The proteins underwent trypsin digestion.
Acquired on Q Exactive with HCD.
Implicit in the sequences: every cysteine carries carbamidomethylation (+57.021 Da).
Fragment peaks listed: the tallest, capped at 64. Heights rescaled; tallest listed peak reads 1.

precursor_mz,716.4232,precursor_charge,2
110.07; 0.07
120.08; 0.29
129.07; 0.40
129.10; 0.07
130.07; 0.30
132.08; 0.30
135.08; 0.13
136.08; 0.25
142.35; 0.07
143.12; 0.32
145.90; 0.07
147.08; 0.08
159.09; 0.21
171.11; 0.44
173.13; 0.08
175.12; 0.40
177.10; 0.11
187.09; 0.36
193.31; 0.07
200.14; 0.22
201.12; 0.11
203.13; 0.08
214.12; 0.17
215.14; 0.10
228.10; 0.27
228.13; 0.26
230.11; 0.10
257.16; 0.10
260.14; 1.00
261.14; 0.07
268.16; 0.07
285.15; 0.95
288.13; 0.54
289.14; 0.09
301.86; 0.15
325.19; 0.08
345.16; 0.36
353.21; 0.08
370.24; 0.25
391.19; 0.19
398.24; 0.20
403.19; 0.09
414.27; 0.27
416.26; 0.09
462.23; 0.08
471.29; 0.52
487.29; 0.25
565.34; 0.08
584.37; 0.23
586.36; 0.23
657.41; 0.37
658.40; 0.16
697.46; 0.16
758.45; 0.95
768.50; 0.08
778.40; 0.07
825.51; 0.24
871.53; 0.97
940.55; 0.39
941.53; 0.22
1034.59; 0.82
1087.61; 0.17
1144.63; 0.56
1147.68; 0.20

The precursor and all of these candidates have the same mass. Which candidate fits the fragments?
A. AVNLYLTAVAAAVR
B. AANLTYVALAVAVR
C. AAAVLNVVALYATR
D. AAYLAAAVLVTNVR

A (AVNLYLTAVAAAVR).

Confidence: near certain
Fragment annotation: 871.53 = y9, 758.45 = y8, 285.15 = b3, 1034.59 = y10, 171.11 = b2, 175.12 = y1, 657.41 = y7, 143.12 = a2, 228.13 = internal-NL, 136.08 = imm. Y, 370.24 = a4, 487.29 = y5, 586.36 = y6, 200.14 = internal-NL-CO, 1147.68 = y11, 398.24 = b4, 391.19 = internal-NLY, 1087.61 = b11, 214.12 = internal-VN, 257.16 = a3, 215.14 = internal-LT, 416.26 = y4